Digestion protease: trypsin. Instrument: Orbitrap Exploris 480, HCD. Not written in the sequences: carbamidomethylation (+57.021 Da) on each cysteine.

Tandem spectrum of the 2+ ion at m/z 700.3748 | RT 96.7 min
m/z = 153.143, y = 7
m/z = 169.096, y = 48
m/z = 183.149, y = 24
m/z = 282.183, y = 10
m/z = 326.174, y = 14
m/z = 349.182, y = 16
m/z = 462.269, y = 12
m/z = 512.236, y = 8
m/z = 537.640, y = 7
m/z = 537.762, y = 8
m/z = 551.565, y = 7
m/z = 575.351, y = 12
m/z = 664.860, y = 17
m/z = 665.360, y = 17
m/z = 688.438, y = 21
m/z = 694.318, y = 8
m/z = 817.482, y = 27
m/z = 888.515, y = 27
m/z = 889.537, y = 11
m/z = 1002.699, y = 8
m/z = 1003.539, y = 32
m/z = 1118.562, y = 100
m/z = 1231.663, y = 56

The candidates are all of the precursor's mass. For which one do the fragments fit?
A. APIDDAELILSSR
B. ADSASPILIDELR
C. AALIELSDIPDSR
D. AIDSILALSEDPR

(A)
Looking at matched b and y ions, we get 13 for A, 1 for B, 1 for C and 1 for D.

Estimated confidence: 0.99
Ions assigned: 349.182 = y3 | 462.269 = y4 | 575.351 = y5 | 688.438 = y6 | 817.482 = y7 | 888.515 = y8 | 1003.539 = y9 | 1118.562 = y10 | 1231.663 = y11 | 664.860 = y12^2 | 169.096 = b2 | 282.183 = b3 | 512.236 = b5 | 326.174 = int(PID) | 665.360 = y12^2 M+1